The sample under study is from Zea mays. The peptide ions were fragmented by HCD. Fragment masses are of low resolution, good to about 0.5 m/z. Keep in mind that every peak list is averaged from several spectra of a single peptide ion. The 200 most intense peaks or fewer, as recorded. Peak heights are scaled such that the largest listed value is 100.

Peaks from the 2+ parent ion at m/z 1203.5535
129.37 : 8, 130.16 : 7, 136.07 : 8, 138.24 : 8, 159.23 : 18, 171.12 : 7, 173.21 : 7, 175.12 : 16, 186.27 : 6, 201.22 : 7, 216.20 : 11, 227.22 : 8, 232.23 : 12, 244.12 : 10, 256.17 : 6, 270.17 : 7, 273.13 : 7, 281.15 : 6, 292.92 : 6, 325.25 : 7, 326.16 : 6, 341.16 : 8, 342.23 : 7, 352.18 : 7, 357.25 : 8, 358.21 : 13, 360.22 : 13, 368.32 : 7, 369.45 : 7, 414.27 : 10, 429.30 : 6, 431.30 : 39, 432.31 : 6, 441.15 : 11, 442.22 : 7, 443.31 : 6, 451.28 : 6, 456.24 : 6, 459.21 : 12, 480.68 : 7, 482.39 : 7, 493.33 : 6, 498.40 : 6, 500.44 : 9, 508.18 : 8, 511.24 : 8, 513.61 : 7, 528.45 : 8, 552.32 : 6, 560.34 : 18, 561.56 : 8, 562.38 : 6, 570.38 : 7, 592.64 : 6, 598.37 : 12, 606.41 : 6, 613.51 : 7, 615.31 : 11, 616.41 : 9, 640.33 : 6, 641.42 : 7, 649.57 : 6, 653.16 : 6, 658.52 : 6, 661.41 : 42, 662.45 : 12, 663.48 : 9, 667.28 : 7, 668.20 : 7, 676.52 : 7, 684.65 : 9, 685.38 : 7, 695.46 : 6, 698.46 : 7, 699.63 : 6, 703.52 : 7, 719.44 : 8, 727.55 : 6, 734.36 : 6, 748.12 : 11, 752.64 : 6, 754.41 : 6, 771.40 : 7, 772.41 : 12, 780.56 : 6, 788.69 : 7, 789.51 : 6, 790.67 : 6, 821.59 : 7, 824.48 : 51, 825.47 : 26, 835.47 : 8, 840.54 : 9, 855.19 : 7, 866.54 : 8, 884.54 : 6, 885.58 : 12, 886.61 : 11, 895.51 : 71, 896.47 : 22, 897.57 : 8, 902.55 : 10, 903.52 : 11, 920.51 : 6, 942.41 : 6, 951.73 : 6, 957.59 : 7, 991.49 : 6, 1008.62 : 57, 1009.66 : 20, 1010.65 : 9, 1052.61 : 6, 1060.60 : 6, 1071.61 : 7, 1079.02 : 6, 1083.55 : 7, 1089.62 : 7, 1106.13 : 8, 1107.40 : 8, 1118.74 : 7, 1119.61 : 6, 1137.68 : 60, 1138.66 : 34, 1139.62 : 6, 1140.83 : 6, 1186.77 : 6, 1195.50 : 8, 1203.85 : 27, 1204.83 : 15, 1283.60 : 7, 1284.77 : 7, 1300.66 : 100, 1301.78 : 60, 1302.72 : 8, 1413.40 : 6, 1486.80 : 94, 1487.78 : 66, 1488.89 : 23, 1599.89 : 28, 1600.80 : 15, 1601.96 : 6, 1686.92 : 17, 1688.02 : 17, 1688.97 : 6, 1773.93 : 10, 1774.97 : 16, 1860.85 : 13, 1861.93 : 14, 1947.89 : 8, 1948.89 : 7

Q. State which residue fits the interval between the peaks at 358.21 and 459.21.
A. The gap equals 101.00 and corresponds to threonine (T), which has a residue mass of 101.05.

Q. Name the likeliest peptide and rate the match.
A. WGNTSSSSLWYELAYTEAQGR, firm

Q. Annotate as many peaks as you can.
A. 136.07 immonium Y, 175.12 y1, 216.20 a2, 232.23 y2, 244.12 b2, 341.16 b3-NH3, 358.21 b3, 360.22 y3, 414.27 y4-NH3, 431.30 y4, 432.31 y4 isotope, 441.15 b4-H2O, 459.21 b4, 528.45 b5-H2O, 560.34 y5, 615.31 b6-H2O, 661.41 y6, 662.45 y6 isotope, 824.48 y7, 825.47 y7 isotope, 895.51 y8, 896.47 y8 isotope, 902.55 b9-H2O, 903.52 b9-NH3, 920.51 b9, 991.49 y9-NH3, 1008.62 y9, 1009.66 y9 isotope, 1089.62 b10-NH3, 1137.68 y10, 1138.66 y10 isotope, 1283.60 y11-NH3, 1284.77 y11-NH3 isotope, 1300.66 y11, 1301.78 y11 isotope, 1486.80 y12, 1487.78 y12 isotope, 1599.89 y13, 1600.80 y13 isotope, 1686.92 y14, 1688.02 y14 isotope, 1773.93 y15, 1860.85 y16, 1861.93 y16 isotope

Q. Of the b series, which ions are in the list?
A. b2, b3, b4 and b9.

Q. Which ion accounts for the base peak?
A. At m/z 1300.66: y11, corresponding to the last 11 residues (YELAYTEAQGR), charge 1+.

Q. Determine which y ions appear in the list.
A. y1, y2, y3, y4, y5, y6, y7, y8, y9, y10, y11, y12, y13, y14, y15 and y16.

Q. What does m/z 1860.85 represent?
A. The ion observed at m/z 1860.85 is y16. It represents the last 16 residues (SSSLWYELAYTEAQGR), charge 1+.